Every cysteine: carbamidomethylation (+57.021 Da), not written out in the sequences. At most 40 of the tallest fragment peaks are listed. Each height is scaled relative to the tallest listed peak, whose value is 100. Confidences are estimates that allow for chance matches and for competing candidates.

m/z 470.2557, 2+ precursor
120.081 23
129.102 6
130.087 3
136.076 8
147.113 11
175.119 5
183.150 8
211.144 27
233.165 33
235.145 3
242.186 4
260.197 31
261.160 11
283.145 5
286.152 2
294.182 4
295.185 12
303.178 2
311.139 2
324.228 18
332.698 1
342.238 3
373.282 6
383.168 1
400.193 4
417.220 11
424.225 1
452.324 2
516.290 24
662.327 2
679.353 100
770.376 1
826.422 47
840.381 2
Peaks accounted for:
175.119,y1
303.178,y2
417.220,y3
516.290,y4
679.353,y5
826.422,y6
261.160,b2
424.225,b3
286.152,y2-NH3
400.193,y3-NH3
662.327,y5-NH3
233.165,a2
283.145,internal-FY-CO
311.139,internal-FY
120.081,immonium F
136.076,immonium Y
Peptide matches:
  IFYVNQR, firm
Calculated mass: 938.4974 Da; Precursor mass error: -0.6 ppm; Explained intensity: 66%; Cleavages seen: 6 of 6; Stretches of unproven order: none

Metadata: Organisms in this study: Spodoptera frugiperda and Trichoplusia ni. Conditions of this sample: strain: High Five; material: cells; extract: tryptic peptides, high pH reversed-phase prefractionated; method: MaxQuant Andromeda peak list, HCD FTMS. Digestion protease: trypsin. Multiply charged fragments may be listed at their singly charged m/z, since the data were charge-deconvoluted.